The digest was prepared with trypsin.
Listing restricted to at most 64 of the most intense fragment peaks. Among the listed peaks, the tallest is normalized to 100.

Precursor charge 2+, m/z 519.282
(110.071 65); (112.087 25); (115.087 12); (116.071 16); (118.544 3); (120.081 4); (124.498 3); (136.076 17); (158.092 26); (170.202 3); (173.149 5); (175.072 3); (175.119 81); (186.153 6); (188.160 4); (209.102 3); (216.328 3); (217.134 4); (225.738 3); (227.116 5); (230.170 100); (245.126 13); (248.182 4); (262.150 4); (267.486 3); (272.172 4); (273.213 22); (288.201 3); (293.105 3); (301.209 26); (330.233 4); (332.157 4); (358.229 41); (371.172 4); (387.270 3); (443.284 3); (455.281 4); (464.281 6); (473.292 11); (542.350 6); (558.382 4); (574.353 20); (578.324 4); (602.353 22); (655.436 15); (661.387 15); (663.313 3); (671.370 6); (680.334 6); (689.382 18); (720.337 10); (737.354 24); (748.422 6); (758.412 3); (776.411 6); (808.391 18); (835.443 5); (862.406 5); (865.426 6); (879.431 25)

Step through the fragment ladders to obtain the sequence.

Neutral precursor mass: 1036.549 Da, from m/z 519.282 at charge 2+.

Series: y; read from: C-terminus; start: water plus a proton (19.018):
y1 175.119: +156.101 = R
y2 262.150: +87.031 = S
y(n) 680.334: +418.184 = a stretch that the mass alone does not identify
y(n) 737.354: +57.020 = G
Subtract the last y ion from the whole peptide (MH+): 300.20 = A with the terminal +229.16

We read the b series from the N-terminus, starting from a proton (1.007):
b1 301.209: +300.202 = A with the terminal +229.16
b2 358.229: +57.020 = G
b3 455.281: +97.052 = P
b4 602.353: +147.072 = F
b5 689.382: +87.029 = S
b6 776.411: +87.029 = S
Last b ion to whole peptide (MH+, less water): 243.14 = possibly R + S

The peptide [TMT6plex]-AGPFSSSR is the match, with a theoretical mass of 1036.550 Da.

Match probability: 0.99
Assignments: tag ion 230.170 | y1 175.119 | b2 358.229 | y1-NH3 158.092 | b1 301.209 | immonium R-NH3 112.087 | y7 737.354 | b4 602.353 | a1 273.213 | a4 574.353 | b5 689.382 | a5 661.387 | y2-NH3 245.126 | y7-NH3 720.337 | b5-H2O 671.370 | a6 748.422 | b6 776.411 | y6 680.334 | y3-NH3 332.157 | immonium F 120.081 | b3 455.281 | a2 330.233 | y2 262.150 | b6-H2O 758.412 | internal SS 175.072 | y6-NH3 663.313